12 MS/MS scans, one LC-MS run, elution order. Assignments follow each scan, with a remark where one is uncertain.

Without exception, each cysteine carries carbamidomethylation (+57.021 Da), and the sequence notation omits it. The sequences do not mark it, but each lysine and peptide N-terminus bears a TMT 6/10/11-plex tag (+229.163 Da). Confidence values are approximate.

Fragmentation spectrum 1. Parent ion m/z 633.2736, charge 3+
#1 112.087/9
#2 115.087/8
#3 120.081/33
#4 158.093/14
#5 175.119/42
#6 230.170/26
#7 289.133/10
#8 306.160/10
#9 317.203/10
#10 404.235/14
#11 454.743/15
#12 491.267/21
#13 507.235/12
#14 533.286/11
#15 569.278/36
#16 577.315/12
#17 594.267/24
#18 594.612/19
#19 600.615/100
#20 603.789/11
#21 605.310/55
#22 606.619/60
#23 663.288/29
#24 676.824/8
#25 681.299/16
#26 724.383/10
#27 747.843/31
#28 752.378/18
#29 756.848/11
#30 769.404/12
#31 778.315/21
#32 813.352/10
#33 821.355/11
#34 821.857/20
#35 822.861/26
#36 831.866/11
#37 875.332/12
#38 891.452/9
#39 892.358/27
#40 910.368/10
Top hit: SSSNFRNDS(ph)SSNMR
Confidence in the match: 98%
Modifications: phosphorylation on S9
Backbone bonds with an ion: 11 of 13
Source protein: RNA-binding protein, putative (PF3D7_1110400, Q8IIQ7)
Residues the ladder does not order: N7-D8, S11-N12
Peak labels:
175.119 → y1+
306.160 → y2+
507.235 → y4+
594.267 → y5+
317.203 → b1+
404.235 → b2+
491.267 → b3+
605.310 → b4+
752.378 → b5+
454.743 → b6++
569.278 → b8++
158.093 → y1-NH3+
289.133 → y2-NH3+
663.288 → y6-H3PO4+
778.315 → y7-H3PO4+
892.358 → y8-H3PO4+
891.452 → b6-NH3+
603.789 → b9-H3PO4++
747.843 → b12-H3PO4++
577.315 → a4+
724.383 → a5+
600.615 → parent-H3PO4+++
112.087 → immonium R-NH3
120.081 → immonium F
230.170 → intact tag

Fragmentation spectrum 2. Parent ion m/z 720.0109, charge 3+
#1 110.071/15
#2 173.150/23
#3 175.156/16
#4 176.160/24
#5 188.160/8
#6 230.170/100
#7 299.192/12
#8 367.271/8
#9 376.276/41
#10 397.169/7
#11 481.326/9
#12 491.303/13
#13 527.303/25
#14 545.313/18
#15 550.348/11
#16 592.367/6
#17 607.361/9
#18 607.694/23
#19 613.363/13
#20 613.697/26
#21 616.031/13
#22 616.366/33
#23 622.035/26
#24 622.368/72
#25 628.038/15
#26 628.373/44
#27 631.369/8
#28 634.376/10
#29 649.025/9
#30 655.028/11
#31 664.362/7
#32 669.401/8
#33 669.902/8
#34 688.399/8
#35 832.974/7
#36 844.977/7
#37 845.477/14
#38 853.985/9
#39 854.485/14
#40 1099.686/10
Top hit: S(ph)LDHT(ph)S(ph)SVEKK
Confidence in the match: 25%
Could also be: S(ph)LDHT(ph)SS(ph)VEKK, probability 20%; S(ph)LDHTS(ph)S(ph)VEKK, probability 15%
Same sequence; the site is what is uncertain.
Peak labels, taking the likeliest candidate:
376.276 → y1+
367.271 → y2++
481.326 → y4++
397.169 → b1+
527.303 → b3-H3PO4+
664.362 → b4-H3PO4+
110.071 → immonium H
230.170 → intact tag

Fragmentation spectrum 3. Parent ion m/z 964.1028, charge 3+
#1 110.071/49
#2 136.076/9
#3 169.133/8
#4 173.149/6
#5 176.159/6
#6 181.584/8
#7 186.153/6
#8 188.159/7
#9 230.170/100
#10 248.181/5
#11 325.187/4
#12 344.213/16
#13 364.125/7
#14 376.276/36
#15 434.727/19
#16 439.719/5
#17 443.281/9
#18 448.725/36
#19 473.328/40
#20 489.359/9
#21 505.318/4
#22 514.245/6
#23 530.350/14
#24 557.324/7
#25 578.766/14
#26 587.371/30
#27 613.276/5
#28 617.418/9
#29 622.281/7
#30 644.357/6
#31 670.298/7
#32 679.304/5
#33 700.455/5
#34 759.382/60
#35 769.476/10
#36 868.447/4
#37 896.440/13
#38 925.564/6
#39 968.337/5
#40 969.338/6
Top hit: NVNSDHMESNINDS(ph)GVS(ph)LGGPK via the M+1 peak
Confidence in the match: 55%
Could also be: NVNSDHMES(ph)NINDSGVS(ph)LGGPK via the M+1 peak, probability 40%
Same sequence; the site is what is uncertain.
Source protein: E3 ubiquitin-protein ligase, putative (PF3D7_1004300, Q8IJZ4)
Peak labels, taking the likeliest candidate:
376.276 → y1+
473.328 → y2+
530.350 → y3+
587.371 → y4+
700.455 → y5+
344.213 → b1+
443.281 → b2+
557.324 → b3+
644.357 → b4+
759.382 → b5+
896.440 → b6+
448.725 → b6++
514.245 → b7++
578.766 → b8++
622.281 → b9++
679.304 → b10++
769.476 → y6-H3PO4+
925.564 → y8-H3PO4+
439.719 → b6-H2O++
613.276 → b9-H2O++
670.298 → b10-H2O++
868.447 → a6+
325.187 → internal-LGGP
110.071 → immonium H
230.170 → intact tag

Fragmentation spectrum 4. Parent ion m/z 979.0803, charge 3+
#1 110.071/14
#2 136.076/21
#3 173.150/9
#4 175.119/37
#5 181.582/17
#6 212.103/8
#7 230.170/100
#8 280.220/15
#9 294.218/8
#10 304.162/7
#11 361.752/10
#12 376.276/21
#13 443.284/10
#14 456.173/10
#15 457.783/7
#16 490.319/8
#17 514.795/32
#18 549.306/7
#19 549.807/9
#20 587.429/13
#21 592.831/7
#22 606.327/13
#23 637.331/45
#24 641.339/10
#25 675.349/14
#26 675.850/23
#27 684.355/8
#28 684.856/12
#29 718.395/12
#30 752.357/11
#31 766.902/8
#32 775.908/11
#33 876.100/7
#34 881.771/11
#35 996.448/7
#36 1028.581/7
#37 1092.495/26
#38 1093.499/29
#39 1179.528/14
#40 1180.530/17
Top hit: KYYDS(ph)NS(ph)S(ph)ISPNEDAYVER
Confidence in the match: 70%
Could also be: KYYDS(ph)NSS(ph)IS(ph)PNEDAYVER, probability 15%; KYYDS(ph)NS(ph)SIS(ph)PNEDAYVER, probability 10%
Same sequence; the site is what is uncertain.
Source protein: Ubiquitin-like protein, putative (PF3D7_0922100, Q8I2T2)
Peak labels, taking the likeliest candidate:
175.119 → y1+
304.162 → y2+
637.331 → y5+
752.357 → y6+
1092.495 → y9+
1179.528 → y10+
587.429 → b1+
294.218 → b1++
1028.581 → b4+
514.795 → b4++
549.306 → b5-H3PO4++
606.327 → b6-H3PO4++
456.173 → internal-PNED
136.076 → immonium Y
230.170 → intact tag
549.807 → b5-H3PO4++ iso1
1093.499 → y9+ iso1
1180.530 → y10+ iso1

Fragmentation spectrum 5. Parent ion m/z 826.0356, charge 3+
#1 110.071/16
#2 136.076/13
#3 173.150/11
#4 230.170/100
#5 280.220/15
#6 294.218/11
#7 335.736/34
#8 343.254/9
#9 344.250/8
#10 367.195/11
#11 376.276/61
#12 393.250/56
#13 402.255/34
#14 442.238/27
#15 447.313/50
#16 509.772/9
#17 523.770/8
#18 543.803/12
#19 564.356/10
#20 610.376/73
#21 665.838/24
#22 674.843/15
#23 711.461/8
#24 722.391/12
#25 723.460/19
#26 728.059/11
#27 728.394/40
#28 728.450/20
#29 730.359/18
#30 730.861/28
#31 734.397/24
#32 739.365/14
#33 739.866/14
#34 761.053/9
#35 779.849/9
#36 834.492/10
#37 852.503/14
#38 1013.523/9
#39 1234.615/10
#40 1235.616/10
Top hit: KT(ph)DYS(ph)S(ph)EDEIYAK
Confidence in the match: 85%
Could also be: KT(ph)DY(ph)SS(ph)EDEIYAK, probability 5%
Same sequence; the site is what is uncertain.
Modifications: phosphorylation on T2, phosphorylation on S5 and phosphorylation on S6
Backbone bonds with an ion: 8 of 12
Source protein: Uncharacterized protein (PF3D7_0704300, A0A143ZVW7)
Residues the ladder does not order: T2-D3, S5-D8
Peak labels, taking the likeliest candidate:
376.276 → y1+
447.313 → y2+
610.376 → y3+
723.460 → y4+
852.503 → y5+
294.218 → b1++
442.238 → b3++
523.770 → b4++
834.492 → y5-H2O+
335.736 → b2-H3PO4++
393.250 → b3-H3PO4++
136.076 → immonium Y
230.170 → intact tag

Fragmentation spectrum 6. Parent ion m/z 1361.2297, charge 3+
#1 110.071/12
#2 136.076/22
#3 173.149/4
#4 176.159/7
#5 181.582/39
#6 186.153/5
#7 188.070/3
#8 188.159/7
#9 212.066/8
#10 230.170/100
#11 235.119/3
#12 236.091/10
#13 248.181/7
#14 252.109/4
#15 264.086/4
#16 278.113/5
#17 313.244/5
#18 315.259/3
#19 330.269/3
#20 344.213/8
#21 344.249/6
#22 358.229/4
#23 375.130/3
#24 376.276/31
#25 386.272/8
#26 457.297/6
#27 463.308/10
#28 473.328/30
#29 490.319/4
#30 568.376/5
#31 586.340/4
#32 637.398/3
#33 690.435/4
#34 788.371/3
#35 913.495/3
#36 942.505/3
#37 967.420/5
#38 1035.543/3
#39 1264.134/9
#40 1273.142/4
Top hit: none found

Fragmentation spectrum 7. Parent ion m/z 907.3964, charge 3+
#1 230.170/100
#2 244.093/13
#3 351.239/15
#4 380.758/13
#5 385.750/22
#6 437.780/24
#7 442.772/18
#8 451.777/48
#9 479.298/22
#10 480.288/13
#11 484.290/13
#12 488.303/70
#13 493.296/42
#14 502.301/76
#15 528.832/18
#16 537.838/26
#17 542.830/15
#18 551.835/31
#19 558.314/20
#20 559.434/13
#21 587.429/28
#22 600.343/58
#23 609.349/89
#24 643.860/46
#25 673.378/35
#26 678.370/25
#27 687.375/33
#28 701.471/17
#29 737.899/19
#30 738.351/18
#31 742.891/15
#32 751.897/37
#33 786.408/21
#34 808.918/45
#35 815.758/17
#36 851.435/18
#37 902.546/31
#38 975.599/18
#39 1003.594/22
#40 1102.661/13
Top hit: none found

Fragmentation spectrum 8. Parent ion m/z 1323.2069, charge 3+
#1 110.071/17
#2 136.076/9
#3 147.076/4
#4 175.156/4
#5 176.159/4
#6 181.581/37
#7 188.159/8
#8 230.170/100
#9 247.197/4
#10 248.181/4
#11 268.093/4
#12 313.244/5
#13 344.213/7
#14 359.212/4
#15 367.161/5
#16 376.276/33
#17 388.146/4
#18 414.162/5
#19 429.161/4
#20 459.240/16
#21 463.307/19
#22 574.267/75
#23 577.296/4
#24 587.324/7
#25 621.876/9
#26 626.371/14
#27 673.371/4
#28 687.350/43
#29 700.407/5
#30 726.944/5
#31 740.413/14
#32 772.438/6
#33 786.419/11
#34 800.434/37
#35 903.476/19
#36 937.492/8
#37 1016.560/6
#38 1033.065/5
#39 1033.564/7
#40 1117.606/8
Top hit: NDDIIHT(ph)NCSSYENS(ph)DSS(ph)DNLTLYNYSK
Confidence in the match: 15%
Could also be: NDDIIHT(ph)NCSSYENS(ph)DS(ph)SDNLTLYNYSK, probability 10%; NDDIIHT(ph)NCSSYENSDS(ph)S(ph)DNLTLYNYSK, probability 10%; NDDIIHTNCSS(ph)YENS(ph)DSS(ph)DNLTLYNYSK, probability 5%
Same sequence; the site is what is uncertain.
Peak labels, taking the likeliest candidate:
376.276 → y1+
463.307 → y2+
626.371 → y3+
740.413 → y4+
903.476 → y5+
1016.560 → y6+
1117.606 → y7+
344.213 → b1+
459.240 → b2+
574.267 → b3+
687.350 → b4+
800.434 → b5+
937.492 → b6+
772.438 → a5+
110.071 → immonium H
136.076 → immonium Y
230.170 → intact tag

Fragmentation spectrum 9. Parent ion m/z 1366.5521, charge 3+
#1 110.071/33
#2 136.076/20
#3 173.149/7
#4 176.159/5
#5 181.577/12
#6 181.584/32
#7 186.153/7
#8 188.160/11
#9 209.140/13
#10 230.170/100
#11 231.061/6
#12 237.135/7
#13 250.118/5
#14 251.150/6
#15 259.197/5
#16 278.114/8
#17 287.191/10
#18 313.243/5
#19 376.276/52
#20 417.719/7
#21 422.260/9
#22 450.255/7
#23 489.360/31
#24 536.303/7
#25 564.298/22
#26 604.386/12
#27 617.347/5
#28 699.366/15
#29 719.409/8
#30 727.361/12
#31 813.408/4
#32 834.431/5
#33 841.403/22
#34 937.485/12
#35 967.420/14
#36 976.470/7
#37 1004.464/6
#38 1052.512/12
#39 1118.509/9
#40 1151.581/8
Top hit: GYNYNYNYNYDDDDDDS(ph)S(ph)IIHVDSMDDLK via the M+1 peak
Confidence in the match: 20%
Could also be: GYNYNYNY(ph)NYDDDDDDS(ph)SIIHVDSMDDLK via the M+1 peak, probability 20%; GYNYNYNY(ph)NYDDDDDDSS(ph)IIHVDSMDDLK via the M+1 peak, probability 15%; GYNYNYNYNY(ph)DDDDDDS(ph)SIIHVDSMDDLK via the M+1 peak, probability 15%
Same sequence; the site is what is uncertain.
Peak labels, taking the likeliest candidate:
376.276 → y1+
489.360 → y2+
604.386 → y3+
719.409 → y4+
937.485 → y6+
1052.512 → y7+
1151.581 → y8+
287.191 → b1+
450.255 → b2+
564.298 → b3+
727.361 → b4+
841.403 → b5+
1004.464 → b6+
1118.509 → b7+
259.197 → a1+
422.260 → a2+
536.303 → a3+
699.366 → a4+
813.408 → a5+
976.470 → a6+
209.140 → internal-HV-CO
231.061 → internal-DD
237.135 → internal-HV
250.118 → internal-YN-CO
251.150 → internal-IH
278.114 → internal-YN
110.071 → immonium H
136.076 → immonium Y
230.170 → intact tag

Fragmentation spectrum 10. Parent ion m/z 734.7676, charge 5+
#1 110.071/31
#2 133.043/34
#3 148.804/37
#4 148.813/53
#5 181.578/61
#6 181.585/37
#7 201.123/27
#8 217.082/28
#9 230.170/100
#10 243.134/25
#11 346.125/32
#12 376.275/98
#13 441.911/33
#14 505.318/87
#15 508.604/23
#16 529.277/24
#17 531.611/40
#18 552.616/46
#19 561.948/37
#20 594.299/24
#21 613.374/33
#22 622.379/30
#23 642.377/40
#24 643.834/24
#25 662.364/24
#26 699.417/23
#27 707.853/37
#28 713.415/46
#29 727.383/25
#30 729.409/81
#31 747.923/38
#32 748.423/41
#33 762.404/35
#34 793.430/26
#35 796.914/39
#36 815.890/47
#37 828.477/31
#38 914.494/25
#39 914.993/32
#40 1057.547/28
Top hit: RKS(ph)NALDEACLELSEEVENDVSHEK via the M+1 peak
Confidence in the match: 99%
Modifications: phosphorylation on S3
Backbone bonds with an ion: 11 of 24
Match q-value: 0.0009
Source protein: Chromatin assembly factor 1 protein WD40 domain, putative (PF3D7_0110700, Q8I238)
Residues the ladder does not order: R1-D7, E8-A9, L11-L13, S14-E15, E16-E18, N19-D20
Peak labels:
376.275 → y1+
505.318 → y2+
642.377 → y3+
729.409 → y4+
828.477 → y5+
1057.547 → y7+
529.277 → y7++
707.853 → y10++
815.890 → y12++
662.364 → b7++
441.911 → b7+++
762.404 → b9++
508.604 → b9+++
561.948 → b10+++
613.374 → b7-H3PO4++
713.415 → b9-H3PO4++
793.430 → b10-H3PO4++
914.494 → b12-H3PO4++
201.123 → internal-LS
217.082 → internal-SE
243.134 → internal-LE
346.125 → internal-SEE
110.071 → immonium H
133.043 → immonium C(cam)
230.170 → intact tag
914.993 → b12-H3PO4++ iso1

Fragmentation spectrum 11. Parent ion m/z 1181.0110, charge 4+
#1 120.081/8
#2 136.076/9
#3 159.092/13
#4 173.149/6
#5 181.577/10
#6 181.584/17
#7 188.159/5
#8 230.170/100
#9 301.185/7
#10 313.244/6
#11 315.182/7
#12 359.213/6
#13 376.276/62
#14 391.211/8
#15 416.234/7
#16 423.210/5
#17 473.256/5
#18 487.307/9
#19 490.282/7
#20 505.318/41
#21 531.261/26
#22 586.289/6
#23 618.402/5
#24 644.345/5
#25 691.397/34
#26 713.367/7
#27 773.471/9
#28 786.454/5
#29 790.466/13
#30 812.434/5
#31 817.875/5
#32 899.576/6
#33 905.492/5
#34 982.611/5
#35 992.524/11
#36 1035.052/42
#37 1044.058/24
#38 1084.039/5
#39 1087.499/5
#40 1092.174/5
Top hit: ENRM(ox)S(ph)FENS(ph)YETFFEKES(ph)DISDTEVSDVWEK
Confidence in the match: 10%
Could also be: ENRM(ox)S(ph)FENS(ph)YETFFEKESDIS(ph)DTEVSDVWEK, probability 5%; ENRM(ox)S(ph)FENSYETFFEKES(ph)DIS(ph)DTEVSDVWEK, probability 5%; ENRM(ox)S(ph)FENSY(ph)ETFFEKES(ph)DISDTEVSDVWEK, probability 5%
Same sequence; the site is what is uncertain.
Peak labels, taking the likeliest candidate:
376.276 → y1+
505.318 → y2+
691.397 → y3+
790.466 → y4+
905.492 → y5+
992.524 → y6+
359.213 → b1+
473.256 → b2+
315.182 → b3++
487.307 → y2-H2O+
423.210 → b5-H3PO4++
120.081 → immonium F
136.076 → immonium Y
159.092 → immonium W
230.170 → intact tag

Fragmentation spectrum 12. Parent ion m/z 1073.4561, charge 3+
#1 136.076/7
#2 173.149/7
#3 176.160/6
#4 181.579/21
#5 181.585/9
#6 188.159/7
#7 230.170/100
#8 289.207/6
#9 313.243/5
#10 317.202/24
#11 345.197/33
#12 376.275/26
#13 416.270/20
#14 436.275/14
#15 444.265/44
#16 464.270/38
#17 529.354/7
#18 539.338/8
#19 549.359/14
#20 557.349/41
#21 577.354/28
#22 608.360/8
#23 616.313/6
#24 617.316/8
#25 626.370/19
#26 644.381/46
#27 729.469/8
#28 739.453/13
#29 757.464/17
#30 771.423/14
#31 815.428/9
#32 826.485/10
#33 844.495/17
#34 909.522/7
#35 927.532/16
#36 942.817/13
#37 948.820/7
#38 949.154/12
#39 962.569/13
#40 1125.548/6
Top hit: SFIPS(ph)EKSES(ph)DIES(ph)DYS(ph)YK
Confidence in the match: 25%
Could also be: SFIPS(ph)EKS(ph)ESDIES(ph)DYS(ph)YK, probability 20%; SFIPS(ph)EKS(ph)ES(ph)DIESDYS(ph)YK, probability 15%; SFIPSEKS(ph)ES(ph)DIES(ph)DYS(ph)YK, probability 10%
Same sequence; the site is what is uncertain.
Peak labels, taking the likeliest candidate:
376.275 → y1+
539.338 → y2+
317.202 → b1+
464.270 → b2+
577.354 → b3+
608.360 → y3-H3PO4+
771.423 → y4-H3PO4+
289.207 → a1+
436.275 → a2+
549.359 → a3+
136.076 → immonium Y
230.170 → intact tag

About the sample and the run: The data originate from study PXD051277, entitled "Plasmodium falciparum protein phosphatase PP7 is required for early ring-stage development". Sample species: Plasmodium falciparum 3D7. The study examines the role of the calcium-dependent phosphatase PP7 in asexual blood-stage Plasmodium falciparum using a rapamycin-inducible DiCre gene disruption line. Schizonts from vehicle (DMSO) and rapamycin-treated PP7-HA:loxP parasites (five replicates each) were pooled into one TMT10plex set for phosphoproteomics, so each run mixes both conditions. Sample conditions: strain: 3D7 DiCre PP7-HA:loxP; material: schizonts (saponin-lysed parasite pellet); medium: RPMI 1640 with Albumax II in human erythrocytes; extract: SMOAC phosphopeptide enrichment, basic reversed-phase fractionation; tmt channels: vehicle (DMSO) vs rapamycin-induced PP7 disruption, 5 each; fraction: fraction 4. The protease here was trypsin. Which instrument and fragmentation? Orbitrap Eclipse and HCD.